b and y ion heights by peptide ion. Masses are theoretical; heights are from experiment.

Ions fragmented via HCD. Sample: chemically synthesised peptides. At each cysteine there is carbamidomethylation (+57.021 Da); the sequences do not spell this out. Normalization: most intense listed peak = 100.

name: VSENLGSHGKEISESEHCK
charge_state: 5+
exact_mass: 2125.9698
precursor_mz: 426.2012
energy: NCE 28
| mz | rel_int | Annotation |
| ----- | ----- | ----- |
| 147.1128 | 12 | y1 |
| 187.1077 | 28 | b2 |
| 222.6048 | 8 | y3(2+) |
| 307.1435 | 39 | y2 |
| 330.6421 | 18 | y5(2+) |
| 395.1634 | 6 | y6(2+) |
| 430.1932 | 12 | b4 |
| 435.2031 | 6 | y11(3+) |
| 438.6794 | 27 | y7(2+) |
| 444.2024 | 34 | y3 |
| 480.8894 | 30 | y12(3+) |
| 495.2215 | 14 | y8(2+) |
| 509.9001 | 21 | y13(3+) |
| 528.9072 | 100 | y14(3+) |
| 559.7428 | 7 | y9(2+) |
| 566.6019 | 47 | y15(3+) |
| 573.2449 | 14 | y4 |
| 604.6162 | 57 | y16(3+) |
| 623.7902 | 3 | y10(2+) |
| 647.6304 | 5 | y17(3+) |
| 652.3010 | 32 | y11(2+) |
| 660.2770 | 55 | y5 |
| 720.8304 | 22 | y12(2+) |
| 764.3464 | 9 | y13(2+) |
| 789.3196 | 26 | y6 |
| 792.8572 | 68 | y14(2+) |
| 849.3992 | 6 | y15(2+) |
| 876.3516 | 58 | y7 |
| 989.4357 | 8 | y8 |
| 1118.4783 | 5 | y9 |

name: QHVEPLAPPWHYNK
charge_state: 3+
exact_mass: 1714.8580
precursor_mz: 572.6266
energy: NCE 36
| mz | rel_int | Annotation |
| ----- | ----- | ----- |
| 131.0815 | 2 | y2(2+) |
| 147.1128 | 48 | y1 |
| 261.1557 | 23 | y2 |
| 266.1248 | 33 | b2 |
| 296.1479 | 23 | b5(2+) |
| 365.1932 | 35 | b3 |
| 422.7086 | 37 | y6(2+) |
| 424.2191 | 25 | y3 |
| 471.2350 | 70 | y7(2+) |
| 494.2358 | 42 | b4 |
| 561.2780 | 43 | y4 |
| 591.2885 | 24 | b5 |
| 704.3726 | 20 | b6 |
| 747.3573 | 21 | y5 |
| 775.4097 | 28 | b7 |
| 844.4100 | 88 | y6 |
| 941.4628 | 100 | y7 |
| 1012.4999 | 15 | y8 |

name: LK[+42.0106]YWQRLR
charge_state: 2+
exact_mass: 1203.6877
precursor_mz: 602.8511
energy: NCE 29
| mz | rel_int | Annotation |
| ----- | ----- | ----- |
| 175.1190 | 72 | y1 |
| 284.1969 | 100 | b2 |
| 288.2030 | 24 | y2 |
| 447.2602 | 26 | b3 |
| 461.2563 | 21 | y6(2+) |
| 917.4992 | 31 | b6 |
| 921.5054 | 27 | y6 |
| 1030.5833 | 44 | b7 |

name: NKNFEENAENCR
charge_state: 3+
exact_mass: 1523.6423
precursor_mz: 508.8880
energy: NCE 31
| mz | rel_int | Annotation |
| ----- | ----- | ----- |
| 175.1190 | 12 | y1 |
| 225.0999 | 2 | y3(2+) |
| 243.1452 | 12 | b2 |
| 317.1532 | 3 | b5(2+) |
| 325.1398 | 4 | y5(2+) |
| 335.1496 | 18 | y2 |
| 357.1881 | 7 | b3 |
| 381.6745 | 2 | b6(2+) |
| 382.1612 | 1 | y6(2+) |
| 438.6960 | 4 | b7(2+) |
| 449.1925 | 100 | y3 |
| 474.2145 | 6 | b8(2+) |
| 504.2565 | 13 | b4 |
| 578.2351 | 86 | y4 |
| 633.2991 | 18 | b5 |
| 649.2722 | 43 | y5 |
| 705.8069 | 7 | y11(2+) |
| 762.3417 | 16 | b6 |
| 763.3152 | 27 | y6 |
| 876.3846 | 11 | b7 |
| 892.3577 | 5 | y7 |
| 947.4218 | 2 | b8 |

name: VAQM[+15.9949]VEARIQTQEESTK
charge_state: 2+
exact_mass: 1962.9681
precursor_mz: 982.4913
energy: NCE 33
| mz | rel_int | Annotation |
| ----- | ----- | ----- |
| 147.1128 | 33 | y1 |
| 171.1128 | 17 | b2 |
| 248.1605 | 66 | y2 |
| 299.1714 | 50 | b3 |
| 335.1925 | 100 | y3 |
| 464.2351 | 63 | y4 |
| 593.2777 | 62 | y5 |
| 721.3363 | 30 | y6 |
| 745.3549 | 11 | b7 |
| 822.3840 | 43 | y7 |
| 901.4560 | 38 | b8 |
| 932.9571 | 39 | y16(2+) |
| 1063.5266 | 15 | y9 |
| 1142.5986 | 29 | b10 |
| 1219.6277 | 11 | y10 |
| 1243.6464 | 15 | b11 |
| 1290.6648 | 17 | y11 |
| 1419.7074 | 38 | y12 |
| 1518.7759 | 12 | y13 |

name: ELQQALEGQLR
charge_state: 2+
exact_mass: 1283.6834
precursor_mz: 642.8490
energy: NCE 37
| mz | rel_int | Annotation |
| ----- | ----- | ----- |
| 175.1190 | 35 | y1 |
| 243.1339 | 16 | b2 |
| 288.2030 | 13 | y2 |
| 371.1925 | 10 | b3 |
| 416.2616 | 5 | y3 |
| 473.2831 | 100 | y4 |
| 499.2511 | 6 | b4 |
| 570.2882 | 4 | b5 |
| 602.3256 | 74 | y5 |
| 715.4097 | 76 | y6 |
| 786.4468 | 87 | y7 |
| 914.5054 | 54 | y8 |
| 1042.5640 | 16 | y9 |

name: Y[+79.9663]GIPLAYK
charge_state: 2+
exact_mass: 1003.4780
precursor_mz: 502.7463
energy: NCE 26
| mz | rel_int | Annotation |
| ----- | ----- | ----- |
| 147.1128 | 5 | y1 |
| 296.1787 | 2 | y5(2+) |
| 301.0584 | 13 | b2 |
| 310.1761 | 8 | y2 |
| 352.7207 | 1 | y6(2+) |
| 381.2133 | 9 | y3 |
| 414.1425 | 6 | b3 |
| 494.2973 | 4 | y4 |
| 511.1952 | 1 | b4 |
| 591.3501 | 100 | y5 |
| 624.2793 | 1 | b5 |
| 695.3164 | 2 | b6 |
| 704.4341 | 4 | y6 |
| 761.4556 | 4 | y7 |

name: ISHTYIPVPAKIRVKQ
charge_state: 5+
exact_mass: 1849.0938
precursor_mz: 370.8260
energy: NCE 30
| mz | rel_int | Annotation |
| ----- | ----- | ----- |
| 147.0764 | 15 | y1 |
| 275.1714 | 3 | y2 |
| 301.6503 | 3 | b5(2+) |
| 313.8748 | 11 | y8(3+) |
| 338.1823 | 3 | b3 |
| 358.1923 | 3 | b6(2+) |
| 386.2636 | 11 | y6(2+) |
| 406.7187 | 2 | b7(2+) |
| 421.7822 | 17 | y7(2+) |
| 439.2299 | 5 | b4 |
| 470.3085 | 100 | y8(2+) |
| 519.8428 | 3 | y9(2+) |
| 530.3409 | 8 | y4 |
| 568.3691 | 4 | y10(2+) |
| 602.2933 | 55 | b5 |
| 643.4250 | 24 | y5 |
| 715.3774 | 14 | b6 |
| 771.5200 | 26 | y6 |
| 842.5571 | 27 | y7 |
| 939.6098 | 7 | y8 |

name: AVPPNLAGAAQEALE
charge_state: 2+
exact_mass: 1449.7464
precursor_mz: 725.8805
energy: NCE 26
| mz | rel_int | Annotation |
| ----- | ----- | ----- |
| 148.0604 | 50 | y1 |
| 171.1128 | 15 | b2 |
| 261.1445 | 100 | y2 |
| 268.1656 | 7 | b3 |
| 332.1816 | 12 | y3 |
| 461.2242 | 13 | y4 |
| 589.2828 | 8 | y5 |
| 592.3453 | 26 | b6 |
| 660.3199 | 9 | y6 |
| 663.3824 | 29 | b7 |
| 720.4039 | 10 | b8 |
| 731.3570 | 2 | y7 |
| 788.3785 | 9 | y8 |
| 791.4410 | 21 | b9 |
| 859.4156 | 9 | y9 |
| 862.4781 | 18 | b10 |
| 972.4996 | 3 | y10 |
| 990.5367 | 18 | b11 |
| 1119.5793 | 29 | b12 |
| 1183.5953 | 3 | y12 |
| 1190.6165 | 82 | b13 |
| 1280.6481 | 6 | y13 |
| 1303.7004 | 11 | b14 |

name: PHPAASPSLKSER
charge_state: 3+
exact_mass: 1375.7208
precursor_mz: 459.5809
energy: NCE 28
| mz | rel_int | Annotation |
| ----- | ----- | ----- |
| 175.1190 | 3 | y1 |
| 235.1190 | 51 | b2 |
| 391.1936 | 4 | y3 |
| 408.7323 | 4 | y7(2+) |
| 452.2484 | 3 | y8(2+) |
| 487.7669 | 5 | y9(2+) |
| 519.2885 | 3 | y4 |
| 523.2855 | 8 | y10(2+) |
| 571.8118 | 100 | y11(2+) |
| 632.3726 | 1 | y5 |
| 719.4046 | 2 | y6 |
| 816.4574 | 19 | y7 |
| 903.4894 | 7 | y8 |
| 974.5266 | 9 | y9 |
| 1045.5636 | 4 | y10 |

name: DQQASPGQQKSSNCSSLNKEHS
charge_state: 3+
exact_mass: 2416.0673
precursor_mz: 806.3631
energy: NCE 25
| mz | rel_int | Annotation |
| ----- | ----- | ----- |
| 243.1088 | 6 | y2 |
| 244.0928 | 27 | b2 |
| 372.1514 | 28 | y3 |
| 443.1885 | 24 | b4 |
| 500.2463 | 1 | y4 |
| 530.2205 | 20 | b5 |
| 531.2377 | 4 | y9(2+) |
| 588.2591 | 2 | y10(2+) |
| 614.2892 | 2 | y5 |
| 631.7751 | 2 | y11(2+) |
| 675.2911 | 2 | y12(2+) |
| 727.3734 | 1 | y6 |
| 739.3386 | 3 | y13(2+) |
| 758.8259 | 2 | b14(2+) |
| 814.4053 | 2 | y7 |
| 895.9080 | 5 | y16(2+) |
| 901.4374 | 4 | y8 |
| 944.4343 | 100 | y17(2+) |
| 987.9503 | 60 | y18(2+) |
| 1023.4689 | 42 | y19(2+) |
| 1061.4680 | 2 | y9 |
| 1087.4982 | 21 | y20(2+) |
| 1087.9902 | 24 | b20(2+) |